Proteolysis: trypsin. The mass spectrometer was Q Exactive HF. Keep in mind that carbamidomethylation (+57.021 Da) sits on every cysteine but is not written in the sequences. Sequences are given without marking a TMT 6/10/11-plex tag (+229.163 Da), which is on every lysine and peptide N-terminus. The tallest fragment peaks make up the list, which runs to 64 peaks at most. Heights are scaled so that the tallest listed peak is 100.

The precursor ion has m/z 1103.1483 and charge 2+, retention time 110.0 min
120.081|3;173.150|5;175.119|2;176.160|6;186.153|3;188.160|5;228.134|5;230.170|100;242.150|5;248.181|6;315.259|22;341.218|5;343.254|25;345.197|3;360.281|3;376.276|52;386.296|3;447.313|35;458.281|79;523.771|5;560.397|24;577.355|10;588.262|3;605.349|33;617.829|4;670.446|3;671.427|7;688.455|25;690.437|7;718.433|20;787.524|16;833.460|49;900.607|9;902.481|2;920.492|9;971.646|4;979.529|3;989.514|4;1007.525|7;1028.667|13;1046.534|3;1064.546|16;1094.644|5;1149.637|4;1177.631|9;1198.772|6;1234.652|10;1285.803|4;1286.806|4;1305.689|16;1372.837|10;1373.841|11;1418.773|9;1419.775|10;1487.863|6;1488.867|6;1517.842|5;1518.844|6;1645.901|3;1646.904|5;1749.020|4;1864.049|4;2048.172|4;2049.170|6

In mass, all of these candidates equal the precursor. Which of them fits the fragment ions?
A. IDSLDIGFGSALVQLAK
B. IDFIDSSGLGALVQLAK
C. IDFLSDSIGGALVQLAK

B, IDFIDSSGLGALVQLAK. Matched ions (b and y): 14 for A, 26 for B and 23 for C.

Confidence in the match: near certain
Assigned peaks:
230.170 → intact tag
458.281 → b2
376.276 → y1
833.460 → b5
447.313 → y2
605.349 → b3
688.455 → y4
343.254 → b1
560.397 → y3
315.259 → a1
718.433 → b4
1305.689 → b11
1064.546 → b8
787.524 → y5
1028.667 → y8
1373.841 → y12 iso1
1372.837 → y12
1234.652 → b10
577.355 → a3
1419.775 → b12 iso1
1177.631 → b9
920.492 → b6
900.607 → y6
1418.773 → b12
1007.525 → b7
690.437 → a4
671.427 → y4-NH3
1488.867 → y13 iso1
1518.844 → b13 iso1
1487.863 → y13
1198.772 → y10
242.150 → internal QL
1517.842 → b13
1646.904 → b14 iso1
1094.644 → parent-NH3++
228.134 → internal VQ
341.218 → internal LVQ
1286.806 → y11 iso1
989.514 → b7-H2O
1149.637 → a9
971.646 → y7
1285.803 → y11
1046.534 → b8-H2O
1645.901 → b14
670.446 → y4-H2O
979.529 → a7
120.081 → Imm-F
902.481 → b6-H2O